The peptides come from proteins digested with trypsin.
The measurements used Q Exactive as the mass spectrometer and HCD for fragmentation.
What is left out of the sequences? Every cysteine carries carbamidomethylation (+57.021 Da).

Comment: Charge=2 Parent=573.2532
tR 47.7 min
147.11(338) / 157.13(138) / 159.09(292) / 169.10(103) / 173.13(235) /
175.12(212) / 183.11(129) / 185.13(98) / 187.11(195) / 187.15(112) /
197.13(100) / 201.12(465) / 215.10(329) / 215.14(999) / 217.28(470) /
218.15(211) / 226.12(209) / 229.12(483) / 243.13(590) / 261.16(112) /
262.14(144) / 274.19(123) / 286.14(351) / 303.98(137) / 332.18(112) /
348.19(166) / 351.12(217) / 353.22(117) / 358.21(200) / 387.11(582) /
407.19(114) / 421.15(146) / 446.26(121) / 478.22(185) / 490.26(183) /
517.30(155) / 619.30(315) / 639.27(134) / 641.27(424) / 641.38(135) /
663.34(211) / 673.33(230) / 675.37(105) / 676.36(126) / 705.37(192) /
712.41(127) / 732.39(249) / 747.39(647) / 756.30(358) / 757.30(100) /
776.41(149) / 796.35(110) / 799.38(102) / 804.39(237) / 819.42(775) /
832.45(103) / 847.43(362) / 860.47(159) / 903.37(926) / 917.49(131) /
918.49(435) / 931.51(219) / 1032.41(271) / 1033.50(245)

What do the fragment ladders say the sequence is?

The neutral mass is 1144.492 Da for the 2+ precursor at m/z 573.2532.

y ladder as read from the C-terminus, with water plus a proton (19.018) as the base:
y1 147.11: +128.09 = K
y2 262.14: +115.03 = D
y4 478.22: +216.08 = a mass that would fit D + T, or E + S
y5 641.27: +163.05 = Y
y6 756.30: +115.03 = D
y7 903.37: +147.07 = F
y8 1032.41: +129.04 = E
From the last y ion to the intact peptide (MH+): 113.09 = L/I

Partial sequence: LEFDY[gap 216.08]DK. Mass does not tell L from I, so L stands for either.

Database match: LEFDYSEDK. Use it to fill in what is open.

216.08 = SE (calculated 216.075)
Whole peptide: calculated 1144.492 Da, measured 1144.492.

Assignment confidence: 0.99
Fragment assignments:
147.11  y1
215.14  a2
243.13  b2
262.14  y2
478.22  y4
641.27  y5
756.30  y6
903.37  y7
1032.41  y8